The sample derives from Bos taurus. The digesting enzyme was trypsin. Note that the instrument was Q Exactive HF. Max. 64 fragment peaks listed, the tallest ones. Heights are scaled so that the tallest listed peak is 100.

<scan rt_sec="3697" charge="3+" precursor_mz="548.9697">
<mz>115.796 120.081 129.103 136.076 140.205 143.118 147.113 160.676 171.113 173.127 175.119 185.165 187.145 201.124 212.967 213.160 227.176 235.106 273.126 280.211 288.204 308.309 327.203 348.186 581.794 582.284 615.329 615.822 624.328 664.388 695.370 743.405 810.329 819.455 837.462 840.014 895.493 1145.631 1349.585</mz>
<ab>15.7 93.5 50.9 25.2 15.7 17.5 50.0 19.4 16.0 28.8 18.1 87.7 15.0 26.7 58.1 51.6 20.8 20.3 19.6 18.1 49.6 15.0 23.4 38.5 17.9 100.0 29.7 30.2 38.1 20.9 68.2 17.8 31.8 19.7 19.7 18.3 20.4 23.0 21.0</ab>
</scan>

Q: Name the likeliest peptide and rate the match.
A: VLNAPPGTSLISFSNK, very high

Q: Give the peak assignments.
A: immonium F at 120.081 | y1-H2O at 129.103 | y1 at 147.113 | int SL-CO at 173.127 | a2 at 185.165 | int SL at 201.124 | b2 at 213.160 | int LI at 227.176 | int SF at 235.106 | b3 at 327.203 | y3 at 348.186 | y5 at 582.284 | y12-H2O^2 at 615.329 | y12-NH3^2 at 615.822 | y12^2 at 624.328 | y6 at 695.370 | b9 at 837.462 | y8 at 895.493

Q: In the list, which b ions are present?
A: b2, b3 and b9.